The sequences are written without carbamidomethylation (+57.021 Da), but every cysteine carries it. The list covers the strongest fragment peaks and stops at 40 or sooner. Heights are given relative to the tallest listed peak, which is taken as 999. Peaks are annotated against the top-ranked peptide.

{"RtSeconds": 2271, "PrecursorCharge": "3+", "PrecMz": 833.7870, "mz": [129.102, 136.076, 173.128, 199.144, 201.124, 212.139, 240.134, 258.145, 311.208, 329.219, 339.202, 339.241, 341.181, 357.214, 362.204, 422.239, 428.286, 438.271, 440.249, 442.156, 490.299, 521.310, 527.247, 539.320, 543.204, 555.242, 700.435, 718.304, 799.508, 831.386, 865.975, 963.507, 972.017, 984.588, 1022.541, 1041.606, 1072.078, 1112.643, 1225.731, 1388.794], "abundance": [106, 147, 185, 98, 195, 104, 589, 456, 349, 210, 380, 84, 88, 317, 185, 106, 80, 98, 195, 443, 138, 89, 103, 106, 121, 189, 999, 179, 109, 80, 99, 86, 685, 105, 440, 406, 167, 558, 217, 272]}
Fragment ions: 362.204 is y3; 490.299 is y4; 700.435 is y6; 799.508 is y7; 984.588 is y9; 1041.606 is y10; 521.310 is y10^2; 1112.643 is y11; 1225.731 is y12; 1388.794 is y13; 865.975 is y16^2; 972.017 is y18^2; 1022.541 is y19^2; 1072.078 is y20^2; 258.145 is b3; 357.214 is b4; 963.507 is y18-17^2; 240.134 is b3-18; 339.202 is b4-18; 438.271 is b5-18; 539.320 is b6-18; 129.102 is a2; 329.219 is a4; 173.128 is int. TV-28; 199.144 is int. VV; 201.124 is int. TV; 339.241 is int. PLK; 442.156 is int. PDND; 555.242 is int. PDNDI; 718.304 is int. PDNDIY; 136.076 is imm. Y
Candidates, best first:
#1 VGTVVTPDNDIYIAGGQVPLKNTK, 99%
Mods: none; Chemical formula: C111H183N29O36; Calculated monoisotopic mass: 2498.3381 Da; Explained intensity: 87%; Neutral mass: 2498.339 Da; Residues the ladder does not order: V1-T3, P7-D8, N9-I11, G16-Q17, P19-L20, N22-K24

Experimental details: Experimental condition: run type: standard. The method of fragmentation was HCD. Sample: chemically synthesised peptides.